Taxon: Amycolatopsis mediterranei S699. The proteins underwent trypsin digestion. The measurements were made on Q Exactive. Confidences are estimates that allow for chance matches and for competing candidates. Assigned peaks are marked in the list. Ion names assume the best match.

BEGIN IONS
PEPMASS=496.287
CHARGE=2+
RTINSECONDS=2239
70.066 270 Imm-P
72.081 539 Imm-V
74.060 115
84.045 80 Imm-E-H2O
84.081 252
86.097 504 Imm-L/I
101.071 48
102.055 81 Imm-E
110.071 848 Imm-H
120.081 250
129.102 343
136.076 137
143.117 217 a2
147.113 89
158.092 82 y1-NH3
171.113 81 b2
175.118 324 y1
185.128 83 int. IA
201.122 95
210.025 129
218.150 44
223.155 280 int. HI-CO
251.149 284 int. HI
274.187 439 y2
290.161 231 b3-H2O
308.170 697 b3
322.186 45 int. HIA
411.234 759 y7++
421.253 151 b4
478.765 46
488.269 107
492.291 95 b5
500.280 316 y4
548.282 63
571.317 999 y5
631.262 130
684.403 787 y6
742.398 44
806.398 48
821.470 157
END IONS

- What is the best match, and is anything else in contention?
    AVHIAPEVR 99%

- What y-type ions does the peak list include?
  y1, y2, y4, y5, y6 and y7.

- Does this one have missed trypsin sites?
  Zero.